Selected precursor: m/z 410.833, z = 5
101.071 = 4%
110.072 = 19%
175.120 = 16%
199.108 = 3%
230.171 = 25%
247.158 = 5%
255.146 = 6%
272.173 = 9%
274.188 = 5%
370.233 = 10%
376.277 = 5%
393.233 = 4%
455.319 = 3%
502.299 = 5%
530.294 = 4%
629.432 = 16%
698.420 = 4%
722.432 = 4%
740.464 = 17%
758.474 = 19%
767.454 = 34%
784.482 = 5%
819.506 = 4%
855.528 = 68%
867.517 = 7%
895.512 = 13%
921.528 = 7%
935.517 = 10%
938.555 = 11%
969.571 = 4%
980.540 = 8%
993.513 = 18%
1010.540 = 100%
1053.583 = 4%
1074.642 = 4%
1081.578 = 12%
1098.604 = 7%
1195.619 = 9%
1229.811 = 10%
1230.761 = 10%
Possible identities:
* [TMT6plex]-FRPHQDANPEK[TMT6plex]PR (confidence 0.99)
Modified residues: a TMT 6/10/11-plex tag on the N-terminus and a TMT 6/10/11-plex tag on K11; Elemental formula: C85[13C]8H146N26[15N]2O24; Intensity explained: 76%; Bonds covered: 9 of 12; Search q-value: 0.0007; From protein: Cell surface hyaluronidase CEMIP2 (CEMIP2, Q9UHN6); Species: Homo sapiens; Observed mass: 2049.129 Da
What each peak is: 1010.540 b6+, 855.528 y5+, 767.454 b4+, 230.171 tag ion, 758.474 y4+, 110.072 Imm-H, 993.513 b6-NH3+, 740.464 y4-H2O+, 175.120 y1+, 629.432 y3+, 895.512 b5+, 1081.578 b7+, 1195.619 b8+, 272.173 y2+, 867.517 a5+, 255.146 y2-NH3+, 1053.583 a7+, 969.571 y6+, 101.071 Imm-Q, 455.319 int. K[TMT6plex]P

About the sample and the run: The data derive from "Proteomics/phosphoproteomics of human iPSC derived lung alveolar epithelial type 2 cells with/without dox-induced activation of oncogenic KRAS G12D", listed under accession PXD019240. The biological material was derived from Homo sapiens. Sample details: strain: iPSC line with NKX2-1 GFP and SFTPC tdTomato reporters; material: iPSC-derived alveolar epithelial type 2 cells; genotype: doxycycline-inducible KRAS G12D in AAVS1; extract: whole proteome; tmt mix: doxycycline vs vehicle. Digestion of the proteins employed trypsin. Analysis was carried out on Q Exactive HF-X. Where isotope peaks gave a fragment's charge, it was converted to its singly charged m/z.